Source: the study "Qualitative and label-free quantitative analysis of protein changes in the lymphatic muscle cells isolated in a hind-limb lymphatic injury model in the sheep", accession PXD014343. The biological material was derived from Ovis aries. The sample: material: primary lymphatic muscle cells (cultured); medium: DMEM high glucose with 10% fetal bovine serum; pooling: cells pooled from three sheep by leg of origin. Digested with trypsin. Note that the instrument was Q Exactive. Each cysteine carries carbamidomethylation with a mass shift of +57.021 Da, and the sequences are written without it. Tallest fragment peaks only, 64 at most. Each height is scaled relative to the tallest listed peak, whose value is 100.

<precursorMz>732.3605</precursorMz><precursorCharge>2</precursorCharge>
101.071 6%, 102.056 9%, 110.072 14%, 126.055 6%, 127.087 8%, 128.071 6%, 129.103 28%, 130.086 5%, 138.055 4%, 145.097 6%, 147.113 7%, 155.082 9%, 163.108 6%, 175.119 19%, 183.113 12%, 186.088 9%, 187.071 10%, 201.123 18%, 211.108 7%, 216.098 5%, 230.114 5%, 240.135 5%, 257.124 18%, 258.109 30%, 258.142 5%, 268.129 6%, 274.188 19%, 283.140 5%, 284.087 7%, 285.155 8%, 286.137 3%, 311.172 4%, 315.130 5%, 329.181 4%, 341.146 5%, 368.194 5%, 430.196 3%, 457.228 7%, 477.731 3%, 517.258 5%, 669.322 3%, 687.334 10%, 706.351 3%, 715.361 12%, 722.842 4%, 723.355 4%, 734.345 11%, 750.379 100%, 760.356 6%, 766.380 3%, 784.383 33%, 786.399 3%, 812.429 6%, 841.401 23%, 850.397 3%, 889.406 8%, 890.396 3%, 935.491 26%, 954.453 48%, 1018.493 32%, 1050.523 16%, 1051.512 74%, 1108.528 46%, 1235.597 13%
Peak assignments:
- 101.071: immonium Q
- 102.056: a_1
- 175.119: y_1
- 201.123: a_2
- 211.108: b_2-H2O
- 258.142: a_3
- 268.129: b_3-H2O
- 274.188: y_2
- 285.155: internal VGQ
- 286.137: b_3
- 723.355: precursor-H2O++
- 750.379: y_6
- 935.491: y_8
- 1050.523: y_9
- 1235.597: y_11
Sequences that fit:
#1 EVGQDGKPSYEVR (very high, 99%)
Explained intensity: 31%